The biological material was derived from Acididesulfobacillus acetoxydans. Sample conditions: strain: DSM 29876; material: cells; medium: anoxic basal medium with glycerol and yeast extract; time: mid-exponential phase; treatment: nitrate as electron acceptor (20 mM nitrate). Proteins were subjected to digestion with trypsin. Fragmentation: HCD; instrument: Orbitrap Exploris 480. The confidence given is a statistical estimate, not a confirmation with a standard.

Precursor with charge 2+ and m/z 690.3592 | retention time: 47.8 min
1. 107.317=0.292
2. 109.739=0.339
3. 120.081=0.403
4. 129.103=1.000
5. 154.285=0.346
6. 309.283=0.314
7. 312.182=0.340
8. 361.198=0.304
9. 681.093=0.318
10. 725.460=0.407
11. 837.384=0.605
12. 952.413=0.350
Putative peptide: KLSVEEFADWR 60%
Precursor neutral mass: 1378.704 Da
Fragment annotation:
1. 107.317=0.292 [none]
2. 109.739=0.339 [none]
3. 120.081=0.403 [immonium F]
4. 129.103=1.000 [none]
5. 154.285=0.346 [none]
6. 309.283=0.314 [none]
7. 312.182=0.340 [none]
8. 361.198=0.304 [y2]
9. 681.093=0.318 [none]
10. 725.460=0.407 [none]
11. 837.384=0.605 [none]
12. 952.413=0.350 [y7]